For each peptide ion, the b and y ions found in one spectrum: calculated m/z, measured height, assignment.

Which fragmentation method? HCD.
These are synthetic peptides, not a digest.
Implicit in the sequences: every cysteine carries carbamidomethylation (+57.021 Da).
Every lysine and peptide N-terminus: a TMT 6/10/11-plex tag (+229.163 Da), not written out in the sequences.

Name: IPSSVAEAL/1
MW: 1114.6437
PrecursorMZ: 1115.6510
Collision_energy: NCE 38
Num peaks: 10
203.139 2 y2
343.254 100 b1
440.307 4 b2
527.339 8 b3
614.371 24 b4
713.440 13 b5
773.404 3 y8
784.477 9 b6
913.519 10 b7
984.556 3 b8

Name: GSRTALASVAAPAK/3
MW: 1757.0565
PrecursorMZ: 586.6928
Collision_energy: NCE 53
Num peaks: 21
265.666 22 b3 2+
272.686 8 y3 2+
287.192 17 b1
316.190 13 b4 2+
351.708 21 b5 2+
374.224 18 b2
376.276 100 y1
408.250 22 b6 2+
443.769 26 b7 2+
447.313 96 y2
472.292 22 y8 2+
487.285 36 b8 2+
530.325 9 b3
536.819 10 b9 2+
544.366 50 y3
572.338 5 b10 2+
631.372 6 b4
702.410 9 b5
815.494 6 b6
886.531 6 b7
973.563 9 b8

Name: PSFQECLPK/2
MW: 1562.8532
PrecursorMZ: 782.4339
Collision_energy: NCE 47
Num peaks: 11
327.223 4 b1
376.276 42 y1
414.255 75 b2
473.328 100 y2
561.323 33 b3
586.413 4 y3
689.382 32 b4
746.443 2 y4
818.425 27 b5
875.486 1 y5
978.455 9 b6

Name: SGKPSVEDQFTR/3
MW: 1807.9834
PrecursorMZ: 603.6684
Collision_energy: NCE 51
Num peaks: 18
175.119 100 y1
276.167 18 y2
317.202 29 b1
366.244 30 b3 2+
374.224 25 b2
414.771 2 b4 2+
423.235 11 y3
458.287 31 b5 2+
507.821 9 b6 2+
551.294 64 y4
572.342 8 b7 2+
629.856 14 b8 2+
666.321 11 y5
731.482 3 b3
795.363 3 y6
894.432 1 y7
981.464 2 y8
1078.516 6 y9

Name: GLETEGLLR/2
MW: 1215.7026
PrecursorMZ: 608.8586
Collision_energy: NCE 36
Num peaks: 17
175.119 100 y1
287.192 17 b1
288.203 7 y2
400.276 17 b2
401.287 3 y3
409.224 1 y7 2+
458.309 65 y4
529.318 35 b3
587.351 20 y5
630.366 22 b4
688.399 30 y6
759.409 36 b5
816.430 87 b6
817.441 22 y7
929.514 64 b7
930.525 20 y8
1042.598 29 b8

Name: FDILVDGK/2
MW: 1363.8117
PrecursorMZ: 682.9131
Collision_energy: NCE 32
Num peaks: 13
376.276 5 y1
377.239 15 b1
433.297 100 y2
492.266 67 b2
548.324 26 y3
605.350 28 b3
647.393 24 y4
718.434 30 b4
760.477 26 y5
817.502 17 b5
873.561 30 y6
932.529 58 b6
988.588 16 y7

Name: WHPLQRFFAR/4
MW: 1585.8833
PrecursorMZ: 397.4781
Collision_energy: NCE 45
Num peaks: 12
175.119 100 y1
246.156 27 y2
277.158 3 b2 2+
348.701 4 y5 2+
382.226 4 b4 2+
412.730 11 y6 2+
416.250 49 b1
469.272 22 y7 2+
517.798 9 y8 2+
540.293 42 y4
553.308 25 b2
763.445 4 b4

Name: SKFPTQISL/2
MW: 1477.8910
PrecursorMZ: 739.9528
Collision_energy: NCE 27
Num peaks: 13
219.134 4 y2
317.202 2 b1
332.218 2 y3
459.794 1 b4 2+
510.318 7 b5 2+
574.347 63 b6 2+
630.889 100 b7 2+
658.377 5 y6
674.405 50 b8 2+
805.445 1 y7
821.529 5 b3
1019.629 1 b5
1147.688 2 b6

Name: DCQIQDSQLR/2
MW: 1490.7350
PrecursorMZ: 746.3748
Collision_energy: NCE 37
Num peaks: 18
175.119 22 y1
288.203 2 y2
345.197 12 b1
373.693 2 y6 2+
416.262 2 y3
503.294 38 y4
505.228 6 b2
618.321 3 y5
633.286 19 b3
746.370 100 b4
859.463 4 y7
874.429 7 b5
987.522 2 y8
989.456 18 b6
1076.488 4 b7
1147.552 10 y9
1204.547 4 b8
1317.631 4 b9

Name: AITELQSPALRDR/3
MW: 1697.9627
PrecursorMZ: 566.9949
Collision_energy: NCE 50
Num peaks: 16
175.119 73 y1
280.169 1 y4 2+
290.146 13 y2
301.207 98 b1
315.688 1 y5 2+
364.214 8 y6 2+
407.730 2 y7 2+
414.291 80 b2
515.339 71 b3
528.301 2 y9 2+
630.368 1 y5
644.382 100 b4
727.421 3 y6
757.466 12 b5
814.453 2 y7
885.524 2 b6

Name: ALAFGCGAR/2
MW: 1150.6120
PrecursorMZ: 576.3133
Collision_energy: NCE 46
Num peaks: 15
175.119 63 y1
246.156 5 y2
301.207 76 b1
303.178 10 y3
414.291 61 b2
463.208 5 y4
485.328 100 b3
520.230 10 y5
632.397 25 b4
667.298 10 y6
689.418 20 b5
738.335 12 y7
849.449 5 b6
851.419 10 y8
906.471 5 b7

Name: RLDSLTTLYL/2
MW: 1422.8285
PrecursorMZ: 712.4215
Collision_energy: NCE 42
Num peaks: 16
132.102 12 y1
295.165 65 y2
386.271 25 b1
407.753 42 b5 2+
408.249 9 y3
458.277 89 b6 2+
499.355 3 b2
508.801 100 b7 2+
509.297 31 y4
565.343 15 b8 2+
614.382 71 b3
701.414 20 b4
814.498 20 b5
915.546 23 b6
1016.594 40 b7
1129.678 11 b8

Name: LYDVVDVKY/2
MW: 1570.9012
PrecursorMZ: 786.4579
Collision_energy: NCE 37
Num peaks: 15
343.254 50 b1
506.318 18 b2
539.339 31 y2
621.345 100 b3
638.407 67 y3
695.921 20 b8 2+
720.413 36 b4
753.434 30 y4
819.481 22 b5
852.503 23 y5
934.508 92 b6
951.571 32 y6
1033.577 24 b7
1066.598 19 y7
1229.661 29 y8

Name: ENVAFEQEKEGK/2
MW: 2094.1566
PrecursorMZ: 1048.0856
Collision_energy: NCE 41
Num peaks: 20
359.213 60 b1
376.276 18 y1
433.297 50 y2
473.256 100 b2
562.340 29 y3
572.324 62 b3
588.853 5 y6 2+
643.361 68 b4
726.909 5 y8 2+
762.427 19 y9 2+
767.419 4 b9 2+
790.430 30 b5
811.961 4 y10 2+
919.472 21 b6
919.598 12 y4
1047.531 12 b7
1305.741 8 y7
1452.810 4 y8
1523.847 6 y9
1533.831 3 b9